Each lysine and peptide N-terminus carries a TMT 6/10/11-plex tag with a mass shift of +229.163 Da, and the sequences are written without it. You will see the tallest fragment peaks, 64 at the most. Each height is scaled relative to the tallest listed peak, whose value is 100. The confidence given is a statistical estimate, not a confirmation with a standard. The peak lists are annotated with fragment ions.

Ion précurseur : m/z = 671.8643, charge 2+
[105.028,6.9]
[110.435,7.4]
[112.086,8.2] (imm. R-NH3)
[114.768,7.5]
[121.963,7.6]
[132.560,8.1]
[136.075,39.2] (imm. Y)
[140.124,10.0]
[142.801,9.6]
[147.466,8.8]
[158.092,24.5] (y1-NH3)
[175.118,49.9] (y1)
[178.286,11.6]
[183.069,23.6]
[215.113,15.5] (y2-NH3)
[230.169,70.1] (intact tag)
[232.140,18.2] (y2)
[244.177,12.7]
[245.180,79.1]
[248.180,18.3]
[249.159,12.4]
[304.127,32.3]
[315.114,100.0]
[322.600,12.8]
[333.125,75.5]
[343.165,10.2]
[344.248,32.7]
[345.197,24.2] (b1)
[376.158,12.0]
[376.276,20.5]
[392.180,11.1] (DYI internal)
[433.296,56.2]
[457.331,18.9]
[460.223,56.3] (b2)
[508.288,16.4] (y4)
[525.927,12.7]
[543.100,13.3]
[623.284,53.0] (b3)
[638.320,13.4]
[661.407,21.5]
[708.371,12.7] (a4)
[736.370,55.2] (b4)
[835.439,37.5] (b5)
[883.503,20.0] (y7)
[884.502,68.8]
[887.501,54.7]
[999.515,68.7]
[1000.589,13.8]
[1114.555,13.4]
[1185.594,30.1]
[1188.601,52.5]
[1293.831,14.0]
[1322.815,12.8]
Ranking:
  DDYIVYLGR	confident
Modified residues: only the fixed ones
Calculated monoisotopic mass: 1341.7132 Da
Error: +0.7 ppm
Matched intensity: 34%
Bond coverage: 7 of 8
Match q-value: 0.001
Observed mass: 1341.714 Da

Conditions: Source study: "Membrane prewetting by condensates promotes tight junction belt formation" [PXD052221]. Source species: Canis lupus familiaris. Recorded for this sample: strain: MDCK-II. Proteins were cut into peptides with trypsin. Source instrument: Orbitrap Fusion Lumos.